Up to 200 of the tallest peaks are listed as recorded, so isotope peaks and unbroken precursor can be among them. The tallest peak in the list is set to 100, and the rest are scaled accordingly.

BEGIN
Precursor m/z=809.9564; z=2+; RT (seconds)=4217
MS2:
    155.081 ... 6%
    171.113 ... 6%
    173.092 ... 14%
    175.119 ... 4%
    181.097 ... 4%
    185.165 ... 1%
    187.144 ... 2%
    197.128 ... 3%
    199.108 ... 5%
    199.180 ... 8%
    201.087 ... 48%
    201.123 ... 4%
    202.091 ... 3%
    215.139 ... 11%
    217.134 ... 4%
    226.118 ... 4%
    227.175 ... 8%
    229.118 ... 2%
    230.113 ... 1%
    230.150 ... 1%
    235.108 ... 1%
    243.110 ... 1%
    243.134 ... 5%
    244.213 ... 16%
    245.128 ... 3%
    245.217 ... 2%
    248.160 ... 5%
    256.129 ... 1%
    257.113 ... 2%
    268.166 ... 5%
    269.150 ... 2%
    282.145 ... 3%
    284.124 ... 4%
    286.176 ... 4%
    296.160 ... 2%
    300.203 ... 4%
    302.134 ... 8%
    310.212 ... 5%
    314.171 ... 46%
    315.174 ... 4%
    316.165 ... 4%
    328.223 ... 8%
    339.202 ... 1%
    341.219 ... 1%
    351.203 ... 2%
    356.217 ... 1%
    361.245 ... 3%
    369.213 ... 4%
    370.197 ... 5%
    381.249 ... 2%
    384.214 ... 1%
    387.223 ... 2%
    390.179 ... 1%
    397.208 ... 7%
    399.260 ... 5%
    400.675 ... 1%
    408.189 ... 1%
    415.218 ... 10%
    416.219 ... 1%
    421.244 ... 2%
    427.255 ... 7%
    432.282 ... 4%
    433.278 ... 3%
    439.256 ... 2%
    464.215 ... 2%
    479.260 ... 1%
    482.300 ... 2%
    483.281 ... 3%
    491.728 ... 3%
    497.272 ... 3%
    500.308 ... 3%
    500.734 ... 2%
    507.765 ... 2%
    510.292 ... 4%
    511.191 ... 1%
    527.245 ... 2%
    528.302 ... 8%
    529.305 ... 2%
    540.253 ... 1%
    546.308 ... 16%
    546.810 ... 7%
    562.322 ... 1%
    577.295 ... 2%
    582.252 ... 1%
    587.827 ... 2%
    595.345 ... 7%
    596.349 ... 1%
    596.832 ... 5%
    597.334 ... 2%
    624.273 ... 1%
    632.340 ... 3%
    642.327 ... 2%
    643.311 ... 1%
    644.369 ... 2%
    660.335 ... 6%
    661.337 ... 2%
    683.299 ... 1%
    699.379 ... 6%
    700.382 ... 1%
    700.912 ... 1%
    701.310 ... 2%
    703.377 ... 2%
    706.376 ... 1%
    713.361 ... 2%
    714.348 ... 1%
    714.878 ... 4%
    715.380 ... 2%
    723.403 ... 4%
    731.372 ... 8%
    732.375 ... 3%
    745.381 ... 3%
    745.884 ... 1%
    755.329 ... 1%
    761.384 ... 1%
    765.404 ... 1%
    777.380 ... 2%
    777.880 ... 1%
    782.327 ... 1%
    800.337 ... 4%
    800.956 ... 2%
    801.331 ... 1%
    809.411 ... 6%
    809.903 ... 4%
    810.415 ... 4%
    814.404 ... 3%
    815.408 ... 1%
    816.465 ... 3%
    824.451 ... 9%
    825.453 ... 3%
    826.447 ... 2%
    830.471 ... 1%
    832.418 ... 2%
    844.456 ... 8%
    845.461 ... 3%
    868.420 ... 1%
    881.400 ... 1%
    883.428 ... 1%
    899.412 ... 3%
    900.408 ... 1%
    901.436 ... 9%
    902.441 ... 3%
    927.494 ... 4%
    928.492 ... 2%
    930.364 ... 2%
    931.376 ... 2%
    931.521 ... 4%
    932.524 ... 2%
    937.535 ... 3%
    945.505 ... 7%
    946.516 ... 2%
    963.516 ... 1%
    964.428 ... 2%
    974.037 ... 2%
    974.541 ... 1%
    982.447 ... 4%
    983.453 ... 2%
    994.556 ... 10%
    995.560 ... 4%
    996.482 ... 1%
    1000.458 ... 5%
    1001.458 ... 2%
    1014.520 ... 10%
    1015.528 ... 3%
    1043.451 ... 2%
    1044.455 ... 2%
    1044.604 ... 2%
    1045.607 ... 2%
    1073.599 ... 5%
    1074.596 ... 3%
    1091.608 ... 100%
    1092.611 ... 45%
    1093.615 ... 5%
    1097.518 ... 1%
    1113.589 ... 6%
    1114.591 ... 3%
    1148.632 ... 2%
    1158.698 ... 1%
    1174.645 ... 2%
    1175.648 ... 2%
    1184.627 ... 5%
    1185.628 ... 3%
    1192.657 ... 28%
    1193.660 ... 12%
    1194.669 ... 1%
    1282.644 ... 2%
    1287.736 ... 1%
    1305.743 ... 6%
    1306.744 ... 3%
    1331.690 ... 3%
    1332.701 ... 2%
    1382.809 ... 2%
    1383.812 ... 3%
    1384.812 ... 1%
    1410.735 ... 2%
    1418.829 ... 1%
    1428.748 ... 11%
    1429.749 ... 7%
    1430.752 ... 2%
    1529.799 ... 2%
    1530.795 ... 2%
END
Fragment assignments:
mz,ion
155.081,internal PG
171.113,internal GL
173.092,a2+
181.097,internal TP-H2O
187.144,internal LT-CO
197.128,internal LT-H2O
199.108,internal TP
199.180,internal LL-CO
201.087,b2+
202.091,b2+ M+1
215.139,internal LT
227.175,internal LL
230.113,internal TQ
230.150,y2-H2O+
235.108,internal YA
243.134,internal EL
248.160,y2+
256.129,internal TPG
268.166,internal PGL
286.176,a3+
296.160,b3-H2O+
310.212,internal LLT-H2O
314.171,b3+
315.174,b3+ M+1
328.223,internal LLT
356.217,internal ELL
361.245,y3+
369.213,internal LTPG
399.260,a4+
427.255,b4+
432.282,y4+
464.215,internal TQYA
497.272,internal PGLTQ
500.308,a5+
510.292,b5-H2O+
528.302,b5+
529.305,b5+ M+1
546.308,y10++
546.810,y10++ M+1
587.827,y11-H2O++
595.345,y5+
596.349,y5+ M+1
596.832,y11++
597.334,y11++ M+1
644.369,y12-H2O++
660.335,internal PGLTQY
661.337,internal PGLTQY M+1
700.912,y13-H2O++
706.376,y6-NH3+
723.403,y6+
800.956,parent-H2O++
824.451,y7+
825.453,y7+ M+1
937.535,y8+
994.556,y9+
995.560,y9+ M+1
1073.599,y10-H2O+
1074.596,y10-H2O+ M+1
1091.608,y10+
1092.611,y10+ M+1
1093.615,y10+ M+2
1174.645,y11-H2O+
1175.648,y11-H2O+ M+1
1192.657,y11+
1193.660,y11+ M+1
1194.669,y11+ M+2
1287.736,y12-H2O+
1305.743,y12+
1306.744,y12+ M+1
1418.829,y13+
Assignment: AELLTPGLTQYALTK
Match confidence: firm, 99%
Not ruled out: none in contention
Formula: C74H123N17O23
Calculated mass: 1617.8978 Da
Error: +0.3 ppm
Intensity explained: 60%
Observed mass: 1617.898 Da

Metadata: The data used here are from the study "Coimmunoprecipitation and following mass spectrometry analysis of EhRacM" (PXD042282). Sample from Entamoeba histolytica HM-1:IMSS. The sample: strain: HM-1:IMSS; material: trophozoites; genotype: empty vector (pEhEx-HA mock); treatment: DSP crosslinking; medium: BIS medium; extract: anti-HA co-immunoprecipitation eluate. The enzyme used for digestion was trypsin. Note that the instrument was Orbitrap Fusion Lumos.